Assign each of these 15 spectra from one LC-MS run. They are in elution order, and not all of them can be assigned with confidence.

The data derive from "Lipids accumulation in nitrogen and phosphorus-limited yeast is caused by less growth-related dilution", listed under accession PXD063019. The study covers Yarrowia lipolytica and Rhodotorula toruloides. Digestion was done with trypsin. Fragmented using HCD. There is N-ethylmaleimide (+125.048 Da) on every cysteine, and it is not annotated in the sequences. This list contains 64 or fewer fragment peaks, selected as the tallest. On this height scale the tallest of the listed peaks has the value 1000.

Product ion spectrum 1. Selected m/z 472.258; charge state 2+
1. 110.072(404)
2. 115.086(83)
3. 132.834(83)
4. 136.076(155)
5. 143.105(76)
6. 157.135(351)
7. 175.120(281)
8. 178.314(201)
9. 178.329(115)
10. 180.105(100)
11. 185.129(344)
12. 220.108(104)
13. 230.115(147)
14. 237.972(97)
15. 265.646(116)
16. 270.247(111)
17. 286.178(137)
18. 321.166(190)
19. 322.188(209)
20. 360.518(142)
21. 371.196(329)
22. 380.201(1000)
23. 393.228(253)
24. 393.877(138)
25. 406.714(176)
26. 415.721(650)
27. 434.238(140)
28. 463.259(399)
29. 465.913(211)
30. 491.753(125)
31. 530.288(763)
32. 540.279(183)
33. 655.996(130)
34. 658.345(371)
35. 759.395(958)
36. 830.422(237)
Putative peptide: LAHDKGFR
Confidence: low, 40%
Other contenders: something else [low, 60%]
Peak annotations:
1. 110.072(404) <immonium H>
2. 115.086(83) <?>
3. 132.834(83) <?>
4. 136.076(155) <?>
5. 143.105(76) <?>
6. 157.135(351) <a2>
7. 175.120(281) <y1>
8. 178.314(201) <?>
9. 178.329(115) <?>
10. 180.105(100) <?>
11. 185.129(344) <b2>
12. 220.108(104) <?>
13. 230.115(147) <?>
14. 237.972(97) <?>
15. 265.646(116) <?>
16. 270.247(111) <?>
17. 286.178(137) <?>
18. 321.166(190) <?>
19. 322.188(209) <b3>
20. 360.518(142) <?>
21. 371.196(329) <y6-H2O++>
22. 380.201(1000) <y6++>
23. 393.228(253) <?>
24. 393.877(138) <?>
25. 406.714(176) <y7-H2O++>
26. 415.721(650) <y7++>
27. 434.238(140) <?>
28. 463.259(399) <prec-H2O++>
29. 465.913(211) <?>
30. 491.753(125) <?>
31. 530.288(763) <?>
32. 540.279(183) <?>
33. 655.996(130) <?>
34. 658.345(371) <?>
35. 759.395(958) <y6>
36. 830.422(237) <y7>

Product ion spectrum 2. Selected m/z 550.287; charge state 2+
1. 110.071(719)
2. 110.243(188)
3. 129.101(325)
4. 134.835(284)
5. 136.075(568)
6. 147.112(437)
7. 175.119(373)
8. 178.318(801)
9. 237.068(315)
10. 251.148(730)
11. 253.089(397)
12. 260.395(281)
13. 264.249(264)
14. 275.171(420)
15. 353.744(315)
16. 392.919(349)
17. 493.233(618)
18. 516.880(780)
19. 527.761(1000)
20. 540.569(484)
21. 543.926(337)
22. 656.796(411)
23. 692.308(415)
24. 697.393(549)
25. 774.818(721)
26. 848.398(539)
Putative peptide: no reliable match

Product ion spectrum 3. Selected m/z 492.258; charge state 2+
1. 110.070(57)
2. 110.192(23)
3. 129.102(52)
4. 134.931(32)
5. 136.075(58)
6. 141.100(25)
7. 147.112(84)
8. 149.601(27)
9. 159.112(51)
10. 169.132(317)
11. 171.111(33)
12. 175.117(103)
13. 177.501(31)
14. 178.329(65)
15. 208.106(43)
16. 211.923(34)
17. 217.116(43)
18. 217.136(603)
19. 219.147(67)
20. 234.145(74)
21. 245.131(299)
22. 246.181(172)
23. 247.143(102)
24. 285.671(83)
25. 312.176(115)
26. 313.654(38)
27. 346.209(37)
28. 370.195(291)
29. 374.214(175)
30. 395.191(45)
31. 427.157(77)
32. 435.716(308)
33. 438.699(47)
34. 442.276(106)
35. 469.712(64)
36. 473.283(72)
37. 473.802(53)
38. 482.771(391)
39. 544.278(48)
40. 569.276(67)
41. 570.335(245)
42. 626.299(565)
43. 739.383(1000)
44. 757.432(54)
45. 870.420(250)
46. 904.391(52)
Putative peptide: IMLGQEHR
Confidence: high, 95%
Modified residues: none
Bonds covered: 6 of 7
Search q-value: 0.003
Peak annotations:
1. 110.070(57) <immonium H>
2. 110.192(23) <?>
3. 129.102(52) <?>
4. 134.931(32) <?>
5. 136.075(58) <?>
6. 141.100(25) <?>
7. 147.112(84) <?>
8. 149.601(27) <?>
9. 159.112(51) <?>
10. 169.132(317) <?>
11. 171.111(33) <internal LG>
12. 175.117(103) <y1>
13. 177.501(31) <?>
14. 178.329(65) <?>
15. 208.106(43) <?>
16. 211.923(34) <?>
17. 217.116(43) <?>
18. 217.136(603) <a2>
19. 219.147(67) <?>
20. 234.145(74) <?>
21. 245.131(299) <b2>
22. 246.181(172) <?>
23. 247.143(102) <?>
24. 285.671(83) <?>
25. 312.176(115) <y2>
26. 313.654(38) <y5++>
27. 346.209(37) <?>
28. 370.195(291) <y6++>
29. 374.214(175) <?>
30. 395.191(45) <?>
31. 427.157(77) <?>
32. 435.716(308) <y7++>
33. 438.699(47) <?>
34. 442.276(106) <?>
35. 469.712(64) <?>
36. 473.283(72) <?>
37. 473.802(53) <?>
38. 482.771(391) <?>
39. 544.278(48) <?>
40. 569.276(67) <y4>
41. 570.335(245) <?>
42. 626.299(565) <y5>
43. 739.383(1000) <y6>
44. 757.432(54) <?>
45. 870.420(250) <y7>
46. 904.391(52) <?>

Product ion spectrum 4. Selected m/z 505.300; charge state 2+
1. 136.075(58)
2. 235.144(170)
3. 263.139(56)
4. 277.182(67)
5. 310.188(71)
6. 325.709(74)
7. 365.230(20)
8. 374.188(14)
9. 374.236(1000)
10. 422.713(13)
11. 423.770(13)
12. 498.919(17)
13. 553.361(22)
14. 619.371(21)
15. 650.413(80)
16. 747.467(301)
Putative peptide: YVPPHLRK
Confidence: high, 90%
Modified residues: none
Bonds covered: 4 of 7
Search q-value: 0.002
Peak annotations:
1. 136.075(58) <immonium Y>
2. 235.144(170) <a2>
3. 263.139(56) <b2>
4. 277.182(67) <y4++>
5. 310.188(71) <?>
6. 325.709(74) <y5++>
7. 365.230(20) <?>
8. 374.188(14) <?>
9. 374.236(1000) <y6++>
10. 422.713(13) <?>
11. 423.770(13) <y7++>
12. 498.919(17) <?>
13. 553.361(22) <y4>
14. 619.371(21) <?>
15. 650.413(80) <y5>
16. 747.467(301) <y6>

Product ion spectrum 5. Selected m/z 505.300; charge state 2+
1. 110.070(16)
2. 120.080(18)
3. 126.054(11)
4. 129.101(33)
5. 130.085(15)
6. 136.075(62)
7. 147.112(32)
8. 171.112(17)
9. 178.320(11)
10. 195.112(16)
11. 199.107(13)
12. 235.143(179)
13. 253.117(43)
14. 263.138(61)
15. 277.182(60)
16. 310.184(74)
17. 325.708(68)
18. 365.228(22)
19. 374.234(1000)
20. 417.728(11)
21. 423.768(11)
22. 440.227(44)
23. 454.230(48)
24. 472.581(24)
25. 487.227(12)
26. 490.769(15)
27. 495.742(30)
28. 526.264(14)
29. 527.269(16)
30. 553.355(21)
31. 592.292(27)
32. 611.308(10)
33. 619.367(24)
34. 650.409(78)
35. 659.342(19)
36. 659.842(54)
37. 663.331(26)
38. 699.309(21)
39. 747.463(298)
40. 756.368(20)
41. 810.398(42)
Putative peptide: YVPPHLRK
Confidence: high, 90%
Modified residues: none
Bonds covered: 5 of 7
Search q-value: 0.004
Peak annotations:
1. 110.070(16) <immonium H>
2. 120.080(18) <?>
3. 126.054(11) <?>
4. 129.101(33) <y1-H2O>
5. 130.085(15) <y1-NH3>
6. 136.075(62) <immonium Y>
7. 147.112(32) <y1>
8. 171.112(17) <?>
9. 178.320(11) <?>
10. 195.112(16) <internal PP>
11. 199.107(13) <?>
12. 235.143(179) <a2>
13. 253.117(43) <?>
14. 263.138(61) <b2>
15. 277.182(60) <y4++>
16. 310.184(74) <?>
17. 325.708(68) <y5++>
18. 365.228(22) <?>
19. 374.234(1000) <y6++>
20. 417.728(11) <?>
21. 423.768(11) <y7++>
22. 440.227(44) <?>
23. 454.230(48) <?>
24. 472.581(24) <?>
25. 487.227(12) <?>
26. 490.769(15) <?>
27. 495.742(30) <?>
28. 526.264(14) <?>
29. 527.269(16) <?>
30. 553.355(21) <y4>
31. 592.292(27) <?>
32. 611.308(10) <?>
33. 619.367(24) <?>
34. 650.409(78) <y5>
35. 659.342(19) <?>
36. 659.842(54) <?>
37. 663.331(26) <?>
38. 699.309(21) <?>
39. 747.463(298) <y6>
40. 756.368(20) <?>
41. 810.398(42) <?>

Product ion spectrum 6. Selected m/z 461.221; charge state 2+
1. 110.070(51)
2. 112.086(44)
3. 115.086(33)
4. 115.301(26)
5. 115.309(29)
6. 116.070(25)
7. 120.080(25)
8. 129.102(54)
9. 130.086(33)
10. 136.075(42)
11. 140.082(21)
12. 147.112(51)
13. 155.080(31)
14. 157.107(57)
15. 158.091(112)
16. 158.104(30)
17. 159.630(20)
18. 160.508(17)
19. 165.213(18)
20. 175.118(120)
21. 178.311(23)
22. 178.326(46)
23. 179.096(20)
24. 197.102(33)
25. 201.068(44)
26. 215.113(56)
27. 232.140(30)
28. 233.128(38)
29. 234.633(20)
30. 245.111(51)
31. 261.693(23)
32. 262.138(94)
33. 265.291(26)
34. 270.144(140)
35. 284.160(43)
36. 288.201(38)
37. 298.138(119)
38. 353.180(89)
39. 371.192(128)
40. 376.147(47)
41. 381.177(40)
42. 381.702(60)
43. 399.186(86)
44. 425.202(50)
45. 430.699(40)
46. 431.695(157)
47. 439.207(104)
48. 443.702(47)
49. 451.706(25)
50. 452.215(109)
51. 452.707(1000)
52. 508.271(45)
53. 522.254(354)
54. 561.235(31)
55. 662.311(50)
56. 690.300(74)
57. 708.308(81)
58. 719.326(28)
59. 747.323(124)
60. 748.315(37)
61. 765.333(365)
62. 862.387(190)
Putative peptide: RGFTCGR
Confidence: moderate, 80%
Other contenders: something else [very low, 20%]
Peak annotations:
1. 110.070(51) <?>
2. 112.086(44) <immonium R-NH3>
3. 115.086(33) <?>
4. 115.301(26) <?>
5. 115.309(29) <?>
6. 116.070(25) <?>
7. 120.080(25) <immonium F>
8. 129.102(54) <?>
9. 130.086(33) <?>
10. 136.075(42) <?>
11. 140.082(21) <?>
12. 147.112(51) <?>
13. 155.080(31) <?>
14. 157.107(57) <y1-H2O>
15. 158.091(112) <y1-NH3>
16. 158.104(30) <?>
17. 159.630(20) <?>
18. 160.508(17) <?>
19. 165.213(18) <?>
20. 175.118(120) <y1>
21. 178.311(23) <?>
22. 178.326(46) <?>
23. 179.096(20) <?>
24. 197.102(33) <b2-NH3>
25. 201.068(44) <?>
26. 215.113(56) <y2-NH3>
27. 232.140(30) <y2>
28. 233.128(38) <?>
29. 234.633(20) <?>
30. 245.111(51) <?>
31. 261.693(23) <?>
32. 262.138(94) <?>
33. 265.291(26) <?>
34. 270.144(140) <?>
35. 284.160(43) <?>
36. 288.201(38) <?>
37. 298.138(119) <?>
38. 353.180(89) <?>
39. 371.192(128) <?>
40. 376.147(47) <?>
41. 381.177(40) <?>
42. 381.702(60) <?>
43. 399.186(86) <?>
44. 425.202(50) <?>
45. 430.699(40) <?>
46. 431.695(157) <?>
47. 439.207(104) <?>
48. 443.702(47) <?>
49. 451.706(25) <?>
50. 452.215(109) <prec-H2O++>
51. 452.707(1000) <prec-NH3++>
52. 508.271(45) <?>
53. 522.254(354) <?>
54. 561.235(31) <y4>
55. 662.311(50) <?>
56. 690.300(74) <b5>
57. 708.308(81) <y5>
58. 719.326(28) <a6>
59. 747.323(124) <b6>
60. 748.315(37) <y6-NH3>
61. 765.333(365) <y6>
62. 862.387(190) <?>

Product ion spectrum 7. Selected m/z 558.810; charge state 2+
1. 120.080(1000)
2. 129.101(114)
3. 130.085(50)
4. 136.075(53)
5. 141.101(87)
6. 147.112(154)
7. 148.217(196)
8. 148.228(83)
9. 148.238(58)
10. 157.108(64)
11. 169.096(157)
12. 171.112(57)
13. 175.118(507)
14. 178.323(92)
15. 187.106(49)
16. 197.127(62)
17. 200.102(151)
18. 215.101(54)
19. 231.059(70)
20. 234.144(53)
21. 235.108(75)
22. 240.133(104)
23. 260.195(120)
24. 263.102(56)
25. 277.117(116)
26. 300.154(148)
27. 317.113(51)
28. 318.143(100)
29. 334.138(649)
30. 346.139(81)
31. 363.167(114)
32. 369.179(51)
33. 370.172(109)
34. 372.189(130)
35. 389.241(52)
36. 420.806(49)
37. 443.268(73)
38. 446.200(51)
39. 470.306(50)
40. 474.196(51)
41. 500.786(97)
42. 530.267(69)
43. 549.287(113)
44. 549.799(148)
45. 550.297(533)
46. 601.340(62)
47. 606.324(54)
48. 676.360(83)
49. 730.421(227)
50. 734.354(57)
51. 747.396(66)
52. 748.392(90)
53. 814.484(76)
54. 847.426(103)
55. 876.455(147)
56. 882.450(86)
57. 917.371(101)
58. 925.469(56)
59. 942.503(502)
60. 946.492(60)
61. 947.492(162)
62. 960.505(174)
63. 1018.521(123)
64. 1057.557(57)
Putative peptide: RLISPYPDR
Confidence: high, 95%
Modified residues: none
Bonds covered: 5 of 8
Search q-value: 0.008
Peak annotations:
1. 120.080(1000) <?>
2. 129.101(114) <?>
3. 130.085(50) <?>
4. 136.075(53) <immonium Y>
5. 141.101(87) <?>
6. 147.112(154) <?>
7. 148.217(196) <?>
8. 148.228(83) <?>
9. 148.238(58) <?>
10. 157.108(64) <y1-H2O>
11. 169.096(157) <?>
12. 171.112(57) <?>
13. 175.118(507) <y1>
14. 178.323(92) <?>
15. 187.106(49) <?>
16. 197.127(62) <?>
17. 200.102(151) <?>
18. 215.101(54) <?>
19. 231.059(70) <?>
20. 234.144(53) <?>
21. 235.108(75) <?>
22. 240.133(104) <?>
23. 260.195(120) <?>
24. 263.102(56) <?>
25. 277.117(116) <?>
26. 300.154(148) <?>
27. 317.113(51) <?>
28. 318.143(100) <?>
29. 334.138(649) <?>
30. 346.139(81) <?>
31. 363.167(114) <?>
32. 369.179(51) <?>
33. 370.172(109) <y3-NH3>
34. 372.189(130) <?>
35. 389.241(52) <?>
36. 420.806(49) <?>
37. 443.268(73) <?>
38. 446.200(51) <?>
39. 470.306(50) <b4>
40. 474.196(51) <?>
41. 500.786(97) <?>
42. 530.267(69) <?>
43. 549.287(113) <?>
44. 549.799(148) <prec-H2O++>
45. 550.297(533) <prec-NH3++>
46. 601.340(62) <?>
47. 606.324(54) <?>
48. 676.360(83) <?>
49. 730.421(227) <b6>
50. 734.354(57) <?>
51. 747.396(66) <?>
52. 748.392(90) <?>
53. 814.484(76) <?>
54. 847.426(103) <y7>
55. 876.455(147) <?>
56. 882.450(86) <?>
57. 917.371(101) <?>
58. 925.469(56) <b8-NH3>
59. 942.503(502) <b8>
60. 946.492(60) <?>
61. 947.492(162) <?>
62. 960.505(174) <y8>
63. 1018.521(123) <?>
64. 1057.557(57) <?>

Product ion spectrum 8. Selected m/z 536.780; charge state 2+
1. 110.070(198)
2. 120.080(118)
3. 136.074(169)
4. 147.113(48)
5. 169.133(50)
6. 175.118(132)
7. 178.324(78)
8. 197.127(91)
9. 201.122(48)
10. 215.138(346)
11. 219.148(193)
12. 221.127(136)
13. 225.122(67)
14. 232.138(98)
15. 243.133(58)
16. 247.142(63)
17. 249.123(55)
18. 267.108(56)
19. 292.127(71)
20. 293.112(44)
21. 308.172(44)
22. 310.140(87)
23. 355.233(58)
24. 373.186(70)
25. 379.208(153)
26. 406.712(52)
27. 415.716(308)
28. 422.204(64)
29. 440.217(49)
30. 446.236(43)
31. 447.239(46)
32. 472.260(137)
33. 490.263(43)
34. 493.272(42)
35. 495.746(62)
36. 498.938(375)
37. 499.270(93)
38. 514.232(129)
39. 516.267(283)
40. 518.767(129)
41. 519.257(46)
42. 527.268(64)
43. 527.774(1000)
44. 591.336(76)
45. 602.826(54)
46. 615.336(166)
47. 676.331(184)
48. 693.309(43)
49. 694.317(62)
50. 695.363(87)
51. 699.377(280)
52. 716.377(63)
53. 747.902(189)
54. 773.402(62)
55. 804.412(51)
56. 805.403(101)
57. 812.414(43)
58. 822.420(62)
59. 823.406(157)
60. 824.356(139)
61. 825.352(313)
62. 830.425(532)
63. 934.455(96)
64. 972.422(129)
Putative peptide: ELGGTVHFGR
Confidence: very high, 99%
Modified residues: none
Bonds covered: 9 of 9
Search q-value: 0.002
Peak annotations:
1. 110.070(198) <immonium H>
2. 120.080(118) <immonium F>
3. 136.074(169) <?>
4. 147.113(48) <?>
5. 169.133(50) <?>
6. 175.118(132) <y1>
7. 178.324(78) <?>
8. 197.127(91) <?>
9. 201.122(48) <internal TV>
10. 215.138(346) <a2>
11. 219.148(193) <?>
12. 221.127(136) <?>
13. 225.122(67) <b2-H2O>
14. 232.138(98) <y2>
15. 243.133(58) <b2>
16. 247.142(63) <?>
17. 249.123(55) <?>
18. 267.108(56) <?>
19. 292.127(71) <?>
20. 293.112(44) <?>
21. 308.172(44) <y5++>
22. 310.140(87) <?>
23. 355.233(58) <?>
24. 373.186(70) <?>
25. 379.208(153) <y3>
26. 406.712(52) <y8-H2O++>
27. 415.716(308) <y8++>
28. 422.204(64) <?>
29. 440.217(49) <b5-H2O>
30. 446.236(43) <?>
31. 447.239(46) <?>
32. 472.260(137) <y9++>
33. 490.263(43) <?>
34. 493.272(42) <?>
35. 495.746(62) <?>
36. 498.938(375) <?>
37. 499.270(93) <?>
38. 514.232(129) <?>
39. 516.267(283) <y4>
40. 518.767(129) <?>
41. 519.257(46) <?>
42. 527.268(64) <?>
43. 527.774(1000) <prec-H2O++>
44. 591.336(76) <?>
45. 602.826(54) <?>
46. 615.336(166) <y5>
47. 676.331(184) <b7-H2O>
48. 693.309(43) <?>
49. 694.317(62) <?>
50. 695.363(87) <?>
51. 699.377(280) <?>
52. 716.377(63) <y6>
53. 747.902(189) <?>
54. 773.402(62) <y7>
55. 804.412(51) <?>
56. 805.403(101) <?>
57. 812.414(43) <y8-H2O>
58. 822.420(62) <?>
59. 823.406(157) <b8-H2O>
60. 824.356(139) <?>
61. 825.352(313) <?>
62. 830.425(532) <y8>
63. 934.455(96) <?>
64. 972.422(129) <?>

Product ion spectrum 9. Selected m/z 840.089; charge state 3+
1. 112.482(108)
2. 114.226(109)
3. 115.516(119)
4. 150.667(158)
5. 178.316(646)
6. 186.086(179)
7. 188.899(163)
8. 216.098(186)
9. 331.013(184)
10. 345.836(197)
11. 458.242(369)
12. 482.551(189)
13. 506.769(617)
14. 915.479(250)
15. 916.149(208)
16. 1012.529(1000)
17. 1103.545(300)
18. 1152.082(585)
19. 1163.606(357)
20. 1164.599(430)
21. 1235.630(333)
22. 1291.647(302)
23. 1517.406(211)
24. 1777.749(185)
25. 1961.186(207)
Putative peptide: SQPPPQNGAQSPAFVPPPSPHPQR
Confidence: low, 60%
Other contenders: something else [low, 40%]
Peak annotations:
1. 112.482(108) <?>
2. 114.226(109) <?>
3. 115.516(119) <?>
4. 150.667(158) <?>
5. 178.316(646) <?>
6. 186.086(179) <?>
7. 188.899(163) <?>
8. 216.098(186) <b2>
9. 331.013(184) <?>
10. 345.836(197) <?>
11. 458.242(369) <y8++>
12. 482.551(189) <?>
13. 506.769(617) <y9++>
14. 915.479(250) <y8>
15. 916.149(208) <?>
16. 1012.529(1000) <y9>
17. 1103.545(300) <?>
18. 1152.082(585) <y22++>
19. 1163.606(357) <?>
20. 1164.599(430) <?>
21. 1235.630(333) <?>
22. 1291.647(302) <?>
23. 1517.406(211) <?>
24. 1777.749(185) <?>
25. 1961.186(207) <?>

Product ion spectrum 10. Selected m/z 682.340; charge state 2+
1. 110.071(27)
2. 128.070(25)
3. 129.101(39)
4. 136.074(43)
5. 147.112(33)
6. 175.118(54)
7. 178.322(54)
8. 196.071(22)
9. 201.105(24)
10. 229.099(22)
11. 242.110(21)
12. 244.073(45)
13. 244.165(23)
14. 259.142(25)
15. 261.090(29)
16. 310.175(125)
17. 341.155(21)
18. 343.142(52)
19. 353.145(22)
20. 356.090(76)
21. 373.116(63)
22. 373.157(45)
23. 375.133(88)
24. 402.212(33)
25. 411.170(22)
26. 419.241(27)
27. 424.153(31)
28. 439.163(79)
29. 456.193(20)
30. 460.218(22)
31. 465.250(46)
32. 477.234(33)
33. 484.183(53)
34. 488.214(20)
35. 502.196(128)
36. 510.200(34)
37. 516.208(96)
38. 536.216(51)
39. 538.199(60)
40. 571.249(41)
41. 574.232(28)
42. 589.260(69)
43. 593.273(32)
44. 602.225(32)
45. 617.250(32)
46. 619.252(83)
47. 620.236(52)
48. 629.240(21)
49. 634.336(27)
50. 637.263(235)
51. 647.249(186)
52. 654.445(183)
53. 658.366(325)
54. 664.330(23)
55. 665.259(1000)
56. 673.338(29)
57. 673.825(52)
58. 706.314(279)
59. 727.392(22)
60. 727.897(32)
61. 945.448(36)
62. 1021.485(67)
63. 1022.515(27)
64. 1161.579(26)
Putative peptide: GFTERDPAAPFR
Confidence: low, 40%
Other contenders: something else [low, 60%]
Peak annotations:
1. 110.071(27) <?>
2. 128.070(25) <?>
3. 129.101(39) <?>
4. 136.074(43) <?>
5. 147.112(33) <?>
6. 175.118(54) <y1>
7. 178.322(54) <?>
8. 196.071(22) <?>
9. 201.105(24) <?>
10. 229.099(22) <?>
11. 242.110(21) <?>
12. 244.073(45) <?>
13. 244.165(23) <?>
14. 259.142(25) <?>
15. 261.090(29) <?>
16. 310.175(125) <?>
17. 341.155(21) <?>
18. 343.142(52) <?>
19. 353.145(22) <?>
20. 356.090(76) <?>
21. 373.116(63) <?>
22. 373.157(45) <?>
23. 375.133(88) <?>
24. 402.212(33) <y3-NH3>
25. 411.170(22) <?>
26. 419.241(27) <y3>
27. 424.153(31) <?>
28. 439.163(79) <?>
29. 456.193(20) <?>
30. 460.218(22) <?>
31. 465.250(46) <y8++>
32. 477.234(33) <?>
33. 484.183(53) <?>
34. 488.214(20) <?>
35. 502.196(128) <?>
36. 510.200(34) <?>
37. 516.208(96) <?>
38. 536.216(51) <?>
39. 538.199(60) <?>
40. 571.249(41) <?>
41. 574.232(28) <?>
42. 589.260(69) <?>
43. 593.273(32) <?>
44. 602.225(32) <?>
45. 617.250(32) <?>
46. 619.252(83) <?>
47. 620.236(52) <?>
48. 629.240(21) <?>
49. 634.336(27) <?>
50. 637.263(235) <?>
51. 647.249(186) <?>
52. 654.445(183) <?>
53. 658.366(325) <y6>
54. 664.330(23) <?>
55. 665.259(1000) <?>
56. 673.338(29) <prec-H2O++>
57. 673.825(52) <prec-NH3++>
58. 706.314(279) <b6>
59. 727.392(22) <?>
60. 727.897(32) <?>
61. 945.448(36) <b9>
62. 1021.485(67) <?>
63. 1022.515(27) <?>
64. 1161.579(26) <?>

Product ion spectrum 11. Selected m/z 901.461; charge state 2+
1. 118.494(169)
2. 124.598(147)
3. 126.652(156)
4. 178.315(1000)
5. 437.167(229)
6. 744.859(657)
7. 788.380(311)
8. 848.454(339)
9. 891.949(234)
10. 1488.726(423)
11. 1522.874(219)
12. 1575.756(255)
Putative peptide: IISPDGEELSSDAISLR
Confidence: low, 60%
Other contenders: something else [low, 40%]
Peak annotations:
1. 118.494(169) <?>
2. 124.598(147) <?>
3. 126.652(156) <?>
4. 178.315(1000) <?>
5. 437.167(229) <?>
6. 744.859(657) <y14++>
7. 788.380(311) <y15++>
8. 848.454(339) <y8>
9. 891.949(234) <?>
10. 1488.726(423) <y14>
11. 1522.874(219) <?>
12. 1575.756(255) <y15>

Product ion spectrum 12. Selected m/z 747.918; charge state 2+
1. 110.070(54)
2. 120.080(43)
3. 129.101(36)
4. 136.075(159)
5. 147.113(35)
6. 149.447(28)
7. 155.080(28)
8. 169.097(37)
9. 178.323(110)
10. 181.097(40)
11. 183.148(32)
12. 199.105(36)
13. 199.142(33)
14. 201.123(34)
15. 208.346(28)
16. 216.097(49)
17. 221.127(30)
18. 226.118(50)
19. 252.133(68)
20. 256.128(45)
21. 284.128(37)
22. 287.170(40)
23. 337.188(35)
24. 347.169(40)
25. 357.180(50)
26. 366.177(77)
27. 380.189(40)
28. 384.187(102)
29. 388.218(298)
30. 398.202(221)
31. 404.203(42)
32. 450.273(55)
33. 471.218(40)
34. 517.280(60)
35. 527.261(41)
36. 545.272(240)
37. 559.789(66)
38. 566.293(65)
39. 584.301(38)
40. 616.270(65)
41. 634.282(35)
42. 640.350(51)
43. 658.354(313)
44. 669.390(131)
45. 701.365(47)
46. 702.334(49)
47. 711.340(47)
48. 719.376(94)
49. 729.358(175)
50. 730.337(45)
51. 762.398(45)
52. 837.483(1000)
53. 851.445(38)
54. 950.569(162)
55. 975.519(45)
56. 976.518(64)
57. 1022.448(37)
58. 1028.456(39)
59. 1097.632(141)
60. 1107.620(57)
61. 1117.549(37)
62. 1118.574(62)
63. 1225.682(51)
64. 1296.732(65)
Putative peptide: none found

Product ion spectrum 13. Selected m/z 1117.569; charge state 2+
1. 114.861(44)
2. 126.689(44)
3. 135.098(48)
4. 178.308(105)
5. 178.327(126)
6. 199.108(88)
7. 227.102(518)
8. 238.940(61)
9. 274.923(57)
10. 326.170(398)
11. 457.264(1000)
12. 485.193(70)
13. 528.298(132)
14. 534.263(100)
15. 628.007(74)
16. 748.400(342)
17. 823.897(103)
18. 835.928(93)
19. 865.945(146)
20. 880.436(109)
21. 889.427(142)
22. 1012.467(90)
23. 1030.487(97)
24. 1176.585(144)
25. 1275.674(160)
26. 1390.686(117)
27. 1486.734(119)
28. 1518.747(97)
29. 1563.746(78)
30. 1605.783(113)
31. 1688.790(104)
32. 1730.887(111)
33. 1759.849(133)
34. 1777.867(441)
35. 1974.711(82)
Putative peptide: not identified

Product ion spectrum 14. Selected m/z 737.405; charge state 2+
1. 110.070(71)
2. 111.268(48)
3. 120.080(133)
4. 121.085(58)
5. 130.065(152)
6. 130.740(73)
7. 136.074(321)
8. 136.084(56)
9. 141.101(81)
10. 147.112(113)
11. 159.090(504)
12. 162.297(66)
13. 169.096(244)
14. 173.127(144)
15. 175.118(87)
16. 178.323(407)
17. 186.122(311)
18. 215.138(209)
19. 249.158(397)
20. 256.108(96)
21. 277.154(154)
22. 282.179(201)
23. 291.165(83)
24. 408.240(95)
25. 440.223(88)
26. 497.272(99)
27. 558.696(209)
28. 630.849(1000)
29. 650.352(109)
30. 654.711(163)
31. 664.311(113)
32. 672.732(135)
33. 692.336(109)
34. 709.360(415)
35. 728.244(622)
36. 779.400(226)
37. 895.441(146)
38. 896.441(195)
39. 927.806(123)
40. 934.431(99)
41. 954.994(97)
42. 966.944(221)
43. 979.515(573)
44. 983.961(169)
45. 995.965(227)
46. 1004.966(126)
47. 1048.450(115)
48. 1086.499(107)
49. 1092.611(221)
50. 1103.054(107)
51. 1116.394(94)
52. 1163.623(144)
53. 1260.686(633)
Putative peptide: NVPAISIEAYLQR
Confidence: high, 95%
Modified residues: none
Bonds covered: 7 of 12
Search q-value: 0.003
Peak annotations:
1. 110.070(71) <?>
2. 111.268(48) <?>
3. 120.080(133) <?>
4. 121.085(58) <?>
5. 130.065(152) <?>
6. 130.740(73) <?>
7. 136.074(321) <immonium Y>
8. 136.084(56) <?>
9. 141.101(81) <?>
10. 147.112(113) <?>
11. 159.090(504) <?>
12. 162.297(66) <?>
13. 169.096(244) <?>
14. 173.127(144) <?>
15. 175.118(87) <y1>
16. 178.323(407) <?>
17. 186.122(311) <a2>
18. 215.138(209) <?>
19. 249.158(397) <?>
20. 256.108(96) <?>
21. 277.154(154) <?>
22. 282.179(201) <internal PAI>
23. 291.165(83) <?>
24. 408.240(95) <?>
25. 440.223(88) <?>
26. 497.272(99) <?>
27. 558.696(209) <?>
28. 630.849(1000) <y11++>
29. 650.352(109) <y5>
30. 654.711(163) <?>
31. 664.311(113) <?>
32. 672.732(135) <?>
33. 692.336(109) <?>
34. 709.360(415) <?>
35. 728.244(622) <?>
36. 779.400(226) <y6>
37. 895.441(146) <?>
38. 896.441(195) <?>
39. 927.806(123) <?>
40. 934.431(99) <?>
41. 954.994(97) <?>
42. 966.944(221) <?>
43. 979.515(573) <y8>
44. 983.961(169) <?>
45. 995.965(227) <?>
46. 1004.966(126) <?>
47. 1048.450(115) <?>
48. 1086.499(107) <?>
49. 1092.611(221) <y9>
50. 1103.054(107) <?>
51. 1116.394(94) <?>
52. 1163.623(144) <y10>
53. 1260.686(633) <y11>

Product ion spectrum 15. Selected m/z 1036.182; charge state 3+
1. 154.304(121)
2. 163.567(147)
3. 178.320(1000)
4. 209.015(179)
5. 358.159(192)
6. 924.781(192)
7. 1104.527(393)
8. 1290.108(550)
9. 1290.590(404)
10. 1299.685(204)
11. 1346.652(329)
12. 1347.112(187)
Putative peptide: ISTLLGAENGSSAGPTDVHPDLLSSQICAK
Confidence: low, 60%
Other contenders: something else [low, 40%]
Peak annotations:
1. 154.304(121) <?>
2. 163.567(147) <?>
3. 178.320(1000) <?>
4. 209.015(179) <?>
5. 358.159(192) <?>
6. 924.781(192) <?>
7. 1104.527(393) <y21++>
8. 1290.108(550) <y25++>
9. 1290.590(404) <?>
10. 1299.685(204) <y11>
11. 1346.652(329) <y26++>
12. 1347.112(187) <?>